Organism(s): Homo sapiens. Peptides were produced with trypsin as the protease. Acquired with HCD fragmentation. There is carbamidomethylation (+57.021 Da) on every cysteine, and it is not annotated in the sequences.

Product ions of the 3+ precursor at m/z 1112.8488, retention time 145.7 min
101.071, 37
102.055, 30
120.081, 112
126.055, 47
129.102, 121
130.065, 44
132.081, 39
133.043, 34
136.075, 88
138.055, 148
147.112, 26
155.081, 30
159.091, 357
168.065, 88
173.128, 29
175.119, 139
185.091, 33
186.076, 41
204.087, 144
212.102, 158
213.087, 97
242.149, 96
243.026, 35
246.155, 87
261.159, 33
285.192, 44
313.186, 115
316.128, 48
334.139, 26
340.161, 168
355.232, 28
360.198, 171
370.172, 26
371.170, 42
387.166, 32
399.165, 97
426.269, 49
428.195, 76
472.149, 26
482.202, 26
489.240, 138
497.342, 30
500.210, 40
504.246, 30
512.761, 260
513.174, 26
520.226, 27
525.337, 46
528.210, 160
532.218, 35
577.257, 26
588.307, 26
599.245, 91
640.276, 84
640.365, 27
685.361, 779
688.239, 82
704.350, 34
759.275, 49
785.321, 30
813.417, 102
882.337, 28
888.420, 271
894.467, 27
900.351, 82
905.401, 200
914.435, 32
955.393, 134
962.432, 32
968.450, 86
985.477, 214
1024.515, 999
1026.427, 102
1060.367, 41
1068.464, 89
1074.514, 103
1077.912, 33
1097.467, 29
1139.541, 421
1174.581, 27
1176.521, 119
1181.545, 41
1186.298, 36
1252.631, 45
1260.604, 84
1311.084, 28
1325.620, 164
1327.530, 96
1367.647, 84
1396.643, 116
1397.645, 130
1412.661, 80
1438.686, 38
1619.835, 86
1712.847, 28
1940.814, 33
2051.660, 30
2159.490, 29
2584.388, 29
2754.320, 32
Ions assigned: y1 (175.119), y2 (246.155), y3 (360.198), y4 (489.240), y5 (588.307), y6 (685.361), y7 (813.417), y9 (1024.515), y9 2+ (512.761), y11 (1325.620), y16 2+ (962.432), b3 (242.149), b4 (313.186), b5 (426.269), b6 (525.337), b7 (640.365), b9 (914.435), b10 (985.477), b12 (1139.541), b13 (1252.631), b14 (1412.661), y9-NH3 2+ (504.246), b10-NH3 (968.450), a4 (285.192), a6 (497.342), internal-PG (155.081), internal-PD-CO (185.091), internal-PN (212.102), internal-PD (213.087), internal-WE (316.128), internal-PNQ (340.161), internal-LGAL (355.232), internal-WEA (387.166), internal-PDW (399.165), internal-PGLC (428.195), internal-PDWE (528.210), internal-PDWEA (599.245), internal-PGLCPD (640.276), internal-PDWEAW (785.321), imm Q (101.071), imm E (102.055), imm C(cam) (133.043), imm W (159.091)
Leading candidate: ALGALVDNCAPGLCPDWEAWDPNQPVENAR as its M+1 isotope
Posterior probability: 90%
Modified residues: only the fixed ones
Chemical formula: C144H215N41O47S2
Calculated mass: 3334.5135 Da
Intensity explained: 61%
Backbone bonds with an ion: 19 of 29